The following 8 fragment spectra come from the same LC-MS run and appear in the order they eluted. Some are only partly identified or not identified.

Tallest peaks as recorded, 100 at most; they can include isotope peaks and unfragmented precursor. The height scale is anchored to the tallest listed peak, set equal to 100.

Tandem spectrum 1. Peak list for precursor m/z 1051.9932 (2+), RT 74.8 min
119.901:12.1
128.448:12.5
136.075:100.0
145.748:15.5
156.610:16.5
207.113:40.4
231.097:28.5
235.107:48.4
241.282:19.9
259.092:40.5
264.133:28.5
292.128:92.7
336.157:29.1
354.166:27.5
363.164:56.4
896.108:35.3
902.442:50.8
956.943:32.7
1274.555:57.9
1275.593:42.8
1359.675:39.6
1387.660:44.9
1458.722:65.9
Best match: EELSSDKLEENIAYQYAT
Probability: 90%
Competing matches: nothing close
Chemical formula: C91H139N21O36
Monoisotopic mass: 2101.9692 Da
Error: +1.3 ppm
Share of listed intensity explained: 66%
Observed mass: 2101.972 Da
Fragment matches: 136.08 [immonium Y], 207.11 [internal-AY-CO], 231.10 [a2], 235.11 [internal-AY], 259.09 [b2], 264.13 [internal-YQ-CO], 292.13 [internal-YQ], 336.16 [y3-H2O], 354.17 [y3], 363.16 [internal-AYQ], 902.44 [b8], 956.94 [b16^2], 1387.66 [b12]

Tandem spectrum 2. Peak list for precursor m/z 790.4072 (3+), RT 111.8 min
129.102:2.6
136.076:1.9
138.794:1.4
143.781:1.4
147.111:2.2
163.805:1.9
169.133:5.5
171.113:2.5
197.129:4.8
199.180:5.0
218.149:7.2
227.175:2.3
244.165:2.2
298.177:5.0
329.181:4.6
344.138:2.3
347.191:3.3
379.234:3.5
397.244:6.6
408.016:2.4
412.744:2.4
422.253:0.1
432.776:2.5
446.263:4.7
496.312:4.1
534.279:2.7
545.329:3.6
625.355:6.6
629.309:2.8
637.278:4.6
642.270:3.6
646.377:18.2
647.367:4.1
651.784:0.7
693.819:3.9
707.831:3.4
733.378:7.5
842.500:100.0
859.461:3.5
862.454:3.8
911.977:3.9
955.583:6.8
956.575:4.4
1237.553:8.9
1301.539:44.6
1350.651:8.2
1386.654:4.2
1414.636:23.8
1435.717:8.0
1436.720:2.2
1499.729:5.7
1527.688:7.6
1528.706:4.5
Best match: IGM(+15.99)TQVFGENGELIPVTVVEAK and a sodium ion in place of a proton (+21.982 Da), position not fixed by the fragments
Probability: 90%
Competing matches: nothing close
Observed mass: 2368.200 Da
Fragment matches: 129.10 [y1-H2O], 147.11 [y1], 169.13 [internal-PV-CO], 171.11 [b2], 197.13 [internal-PV], 199.18 [internal-LI-CO], 218.15 [y2], 227.18 [internal-LI], 298.18 [internal-PVT], 329.18 [y3-H2O], 347.19 [y3], 397.24 [internal-PVTV], 412.74 [y8-H2O^2], 446.26 [y4], 496.31 [internal-PVTVV], 545.33 [y5], 625.36 [internal-PVTVVE], 646.38 [y6], 842.50 [y8], 862.45 [y16^2], 911.98 [y17^2], 955.58 [y9], 1301.54 [b12], 1414.64 [b13], 1527.69 [b14]

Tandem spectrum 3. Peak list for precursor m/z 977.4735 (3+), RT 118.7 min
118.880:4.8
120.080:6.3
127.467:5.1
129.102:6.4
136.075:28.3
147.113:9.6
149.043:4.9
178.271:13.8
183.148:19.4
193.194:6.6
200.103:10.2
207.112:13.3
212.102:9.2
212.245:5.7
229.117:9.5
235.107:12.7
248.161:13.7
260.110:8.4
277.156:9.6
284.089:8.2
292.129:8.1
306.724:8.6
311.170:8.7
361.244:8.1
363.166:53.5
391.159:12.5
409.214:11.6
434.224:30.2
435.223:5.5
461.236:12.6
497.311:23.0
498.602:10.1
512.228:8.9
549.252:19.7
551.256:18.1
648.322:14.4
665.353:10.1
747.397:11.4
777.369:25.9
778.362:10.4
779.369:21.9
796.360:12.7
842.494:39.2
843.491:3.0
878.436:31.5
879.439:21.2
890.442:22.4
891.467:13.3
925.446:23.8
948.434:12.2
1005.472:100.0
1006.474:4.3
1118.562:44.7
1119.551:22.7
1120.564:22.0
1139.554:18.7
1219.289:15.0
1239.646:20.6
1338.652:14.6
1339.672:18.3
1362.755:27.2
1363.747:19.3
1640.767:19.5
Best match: AYQISQFDQPIGEN(+0.98)GYIDIEVDGETK
Probability: 55%
Competing matches: AYQISQFDQPIGENGYIDIEVDGETK isolated at M+1 35%
Observed mass: 2929.399 Da
Fragment matches (best match): 120.08 [immonium F], 129.10 [y1-H2O], 136.08 [immonium Y], 147.11 [y1], 207.11 [a2], 229.12 [internal-ID], 235.11 [b2], 248.16 [y2], 277.16 [internal-YI], 292.13 [internal-YQ], 363.17 [b3], 434.22 [y4], 435.22 [y4 M+1], 549.25 [y5], 648.32 [y6], 777.37 [y7], 890.44 [y8], 925.45 [y17^2], 1005.47 [y9], 1006.47 [y9 M+1], 1118.56 [y10], 1338.65 [y12]

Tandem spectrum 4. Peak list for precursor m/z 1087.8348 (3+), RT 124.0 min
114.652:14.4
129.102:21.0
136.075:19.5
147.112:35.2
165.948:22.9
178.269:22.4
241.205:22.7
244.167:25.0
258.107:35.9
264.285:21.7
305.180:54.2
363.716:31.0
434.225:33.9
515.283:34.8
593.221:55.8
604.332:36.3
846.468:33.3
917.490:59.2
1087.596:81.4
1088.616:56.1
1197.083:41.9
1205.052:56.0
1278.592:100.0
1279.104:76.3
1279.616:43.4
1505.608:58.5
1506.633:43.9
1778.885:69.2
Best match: GDEQYIFGDC(+57.02)AINPELDSQGLAEIAVESAK with a sodium ion in place of a proton (+21.982 Da) (unlocalised)
Probability: 40%
Competing matches: nothing close
Observed mass: 3260.483 Da
Fragment matches: 129.10 [y1-H2O], 136.08 [immonium Y], 147.11 [y1], 258.11 [internal-EQ], 305.18 [y3], 434.23 [y4], 515.28 [y5-H2O], 593.22 [b5], 604.33 [y6], 846.47 [y8], 917.49 [y9], 1205.05 [y23^2], 1278.59 [y24^2], 1279.10 [y24^2 M+1], 1279.62 [y24^2 M+2], 1778.89 [y17]

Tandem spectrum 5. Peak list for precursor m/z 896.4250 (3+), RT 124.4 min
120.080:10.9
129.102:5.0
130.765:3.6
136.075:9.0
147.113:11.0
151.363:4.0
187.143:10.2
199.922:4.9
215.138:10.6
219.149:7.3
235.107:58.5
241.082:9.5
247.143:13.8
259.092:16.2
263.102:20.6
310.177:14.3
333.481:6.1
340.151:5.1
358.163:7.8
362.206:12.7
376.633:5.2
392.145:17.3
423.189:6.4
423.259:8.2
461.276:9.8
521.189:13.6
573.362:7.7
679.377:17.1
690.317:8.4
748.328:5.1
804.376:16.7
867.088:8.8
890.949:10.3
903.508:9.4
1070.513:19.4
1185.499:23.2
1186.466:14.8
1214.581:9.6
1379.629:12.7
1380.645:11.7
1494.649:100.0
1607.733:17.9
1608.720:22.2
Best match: DFEEVTLFVIN(+0.98)GDHFEDGQALYK
Probability: 90%
Competing matches: nothing close
Chemical formula: C123H175N27O41
Monoisotopic mass: 2686.2439 Da
Error: +3.5 ppm
Share of listed intensity explained: 75%
Observed mass: 2686.253 Da
Fragment matches: 120.08 [immonium F], 129.10 [y1-H2O], 136.08 [immonium Y], 147.11 [y1], 187.14 [internal-TL-CO], 215.14 [internal-TL], 219.15 [internal-FV-CO], 235.11 [a2], 241.08 [internal-EE-H2O], 247.14 [internal-FV], 259.09 [internal-EE], 263.10 [b2], 310.18 [y2], 340.15 [internal-EEV-H2O], 358.16 [internal-EEV], 362.21 [internal-TLF], 392.15 [b3], 423.26 [y3], 461.28 [internal-VTLF], 521.19 [b4], 679.38 [y6], 690.32 [y12^2], 804.38 [y14^2], 1070.51 [y9], 1379.63 [y12], 1494.65 [y13], 1607.73 [y14]

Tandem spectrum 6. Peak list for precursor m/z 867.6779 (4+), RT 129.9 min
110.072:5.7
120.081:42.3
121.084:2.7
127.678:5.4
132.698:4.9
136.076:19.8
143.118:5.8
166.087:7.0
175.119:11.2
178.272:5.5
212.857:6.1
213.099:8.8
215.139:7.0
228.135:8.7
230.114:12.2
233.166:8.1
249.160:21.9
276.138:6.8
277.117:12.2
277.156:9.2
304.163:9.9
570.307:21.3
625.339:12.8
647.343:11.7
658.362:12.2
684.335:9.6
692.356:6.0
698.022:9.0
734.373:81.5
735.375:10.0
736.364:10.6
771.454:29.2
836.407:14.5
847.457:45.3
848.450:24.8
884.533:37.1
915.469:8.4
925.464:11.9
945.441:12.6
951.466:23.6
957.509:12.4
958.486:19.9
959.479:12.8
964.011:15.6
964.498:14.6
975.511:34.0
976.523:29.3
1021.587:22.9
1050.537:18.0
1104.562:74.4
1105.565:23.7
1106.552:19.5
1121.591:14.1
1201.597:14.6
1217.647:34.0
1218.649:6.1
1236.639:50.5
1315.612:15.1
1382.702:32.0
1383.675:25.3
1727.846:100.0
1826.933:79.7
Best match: IYADNFVQDLNNLVVGANEDGYHLINVNVGR with a sodium ion in place of a proton (+21.982 Da) (unlocalised)
Probability: 40%
Competing matches: nothing close
Observed mass: 3466.682 Da
Fragment matches: 110.07 [immonium H], 120.08 [immonium F], 121.08 [immonium F M+1], 136.08 [immonium Y], 175.12 [y1], 228.14 [internal-VQ], 249.16 [a2], 277.16 [b2], 658.36 [y6], 734.37 [y13-H2O^2], 771.45 [y7], 884.53 [y8], 915.47 [y25^3], 951.47 [b8], 964.50 [y26^3], 1021.59 [y9], 1315.61 [b11], 1727.85 [y16], 1826.93 [y17]

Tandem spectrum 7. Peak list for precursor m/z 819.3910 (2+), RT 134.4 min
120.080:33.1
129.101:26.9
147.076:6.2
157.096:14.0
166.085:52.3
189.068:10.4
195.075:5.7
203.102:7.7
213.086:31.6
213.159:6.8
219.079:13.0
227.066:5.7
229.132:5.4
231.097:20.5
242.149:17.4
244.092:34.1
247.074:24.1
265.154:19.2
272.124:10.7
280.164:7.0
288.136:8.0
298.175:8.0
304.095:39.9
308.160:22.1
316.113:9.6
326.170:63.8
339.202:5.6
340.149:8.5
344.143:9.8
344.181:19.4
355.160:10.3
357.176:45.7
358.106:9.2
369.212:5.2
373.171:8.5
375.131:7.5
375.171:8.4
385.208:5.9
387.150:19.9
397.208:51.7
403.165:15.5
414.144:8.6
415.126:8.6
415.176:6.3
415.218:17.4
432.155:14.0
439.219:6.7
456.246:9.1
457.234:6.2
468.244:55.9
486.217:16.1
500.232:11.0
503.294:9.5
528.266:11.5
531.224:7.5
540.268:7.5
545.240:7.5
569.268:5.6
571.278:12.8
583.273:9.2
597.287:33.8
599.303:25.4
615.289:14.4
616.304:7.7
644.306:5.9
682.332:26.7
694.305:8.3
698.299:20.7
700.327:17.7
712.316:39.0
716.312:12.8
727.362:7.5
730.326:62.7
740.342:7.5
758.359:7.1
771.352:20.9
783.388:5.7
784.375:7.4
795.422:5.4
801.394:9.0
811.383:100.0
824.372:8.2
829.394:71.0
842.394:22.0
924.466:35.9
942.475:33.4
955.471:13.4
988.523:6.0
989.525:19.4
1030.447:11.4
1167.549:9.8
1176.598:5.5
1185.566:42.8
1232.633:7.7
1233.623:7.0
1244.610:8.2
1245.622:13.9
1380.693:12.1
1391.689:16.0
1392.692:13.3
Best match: ETIAAEDVLQDMGVF
Probability: 99%
Competing matches: nothing close
Chemical formula: C71H112N16O26S
Monoisotopic mass: 1636.7654 Da
Error: +1.2 ppm
Share of listed intensity explained: 66%
Observed mass: 1636.767 Da
Fragment matches: 120.08 [immonium F], 129.10 [internal-GV-CO], 157.10 [internal-GV], 166.09 [y1], 189.07 [internal-MG], 203.10 [a2], 213.09 [b2-H2O], 213.16 [internal-VL], 219.08 [internal-DM-CO], 231.10 [b2], 242.15 [internal-LQ], 244.09 [internal-QD], 247.07 [internal-DM], 265.15 [y2], 272.12 [internal-AAE], 288.14 [internal-MGV], 304.10 [internal-DMG], 316.11 [internal-AED], 326.17 [b3-H2O], 344.14 [internal-EDV], 344.18 [b3], 357.18 [internal-LQD], 375.13 [internal-QDM], 385.21 [internal-IAAE], 387.15 [internal-AAED], 397.21 [b4-H2O], 403.17 [internal-DMGV], 415.22 [b4], 432.16 [internal-QDMG], 456.25 [internal-DVLQ], 468.24 [b5-H2O], 597.29 [b6-H2O], 615.29 [b6], 712.32 [b7-H2O], 730.33 [b7], 801.39 [a8], 811.38 [b8-H2O], 829.39 [b8], 924.47 [b9-H2O], 942.48 [b9], 1167.55 [b11-H2O], 1185.57 [b11]

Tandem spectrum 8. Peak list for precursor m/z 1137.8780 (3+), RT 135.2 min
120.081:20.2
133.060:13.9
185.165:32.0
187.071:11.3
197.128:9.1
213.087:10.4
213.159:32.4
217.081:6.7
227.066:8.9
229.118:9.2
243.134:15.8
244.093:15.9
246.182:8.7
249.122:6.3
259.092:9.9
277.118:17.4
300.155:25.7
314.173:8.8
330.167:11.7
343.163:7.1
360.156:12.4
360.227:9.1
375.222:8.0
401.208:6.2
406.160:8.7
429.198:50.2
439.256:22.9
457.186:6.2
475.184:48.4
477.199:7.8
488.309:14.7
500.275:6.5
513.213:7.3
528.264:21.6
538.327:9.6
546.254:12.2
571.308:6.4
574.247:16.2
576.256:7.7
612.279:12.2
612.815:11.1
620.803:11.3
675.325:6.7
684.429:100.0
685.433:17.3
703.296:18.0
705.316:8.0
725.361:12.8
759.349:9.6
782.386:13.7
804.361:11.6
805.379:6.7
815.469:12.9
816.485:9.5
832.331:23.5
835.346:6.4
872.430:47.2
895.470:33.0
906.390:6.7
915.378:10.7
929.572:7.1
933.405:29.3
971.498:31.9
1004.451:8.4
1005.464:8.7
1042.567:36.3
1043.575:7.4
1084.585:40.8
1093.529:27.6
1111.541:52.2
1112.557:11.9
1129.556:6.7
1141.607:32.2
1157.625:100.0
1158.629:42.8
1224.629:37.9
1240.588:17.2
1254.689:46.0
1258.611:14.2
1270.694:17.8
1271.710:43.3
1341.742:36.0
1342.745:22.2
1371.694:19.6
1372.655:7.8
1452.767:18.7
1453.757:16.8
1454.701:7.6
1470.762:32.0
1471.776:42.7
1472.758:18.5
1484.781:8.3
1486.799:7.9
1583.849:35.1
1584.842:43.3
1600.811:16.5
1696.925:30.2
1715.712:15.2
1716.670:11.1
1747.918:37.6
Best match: VIFPDYHVIGISELIPDFDVEETGSTFEEN
Probability: 90%
Competing matches: nothing close
Chemical formula: C156H227N33O53
Monoisotopic mass: 3410.6082 Da
Error: +1.2 ppm
Share of listed intensity explained: 36%
Observed mass: 3410.612 Da
Fragment matches: 120.08 [immonium F], 133.06 [y1], 185.17 [a2], 213.16 [b2], 244.09 [y2-H2O], 330.17 [internal-ISE], 360.16 [internal-FPD], 360.23 [b3], 406.16 [internal-FEE], 439.26 [internal-LIPD], 475.18 [internal-PDFD], 477.20 [internal-DFDV], 513.21 [internal-PDYH], 571.31 [b10^2], 574.25 [internal-PDFDV], 612.28 [internal-PDYHV], 703.30 [internal-PDFDVE], 725.36 [internal-PDYHVI], 872.43 [b7], 971.50 [b8], 1084.59 [b9], 1141.61 [b10], 1254.69 [b11], 1452.77 [b13-H2O], 1470.76 [b13], 1471.78 [b13 M+1], 1583.85 [b14], 1584.84 [b14 M+1], 1696.93 [b15], 1715.71 [y15]

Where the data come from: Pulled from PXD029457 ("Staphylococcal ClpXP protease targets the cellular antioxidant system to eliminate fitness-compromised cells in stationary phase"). Taxonomy: Staphylococcus aureus. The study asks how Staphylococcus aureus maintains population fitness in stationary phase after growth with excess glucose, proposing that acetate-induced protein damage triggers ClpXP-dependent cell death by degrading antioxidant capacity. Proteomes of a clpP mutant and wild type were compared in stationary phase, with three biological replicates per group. The peptides result from digestion with trypsin. The spectra were recorded on Orbitrap Fusion Lumos.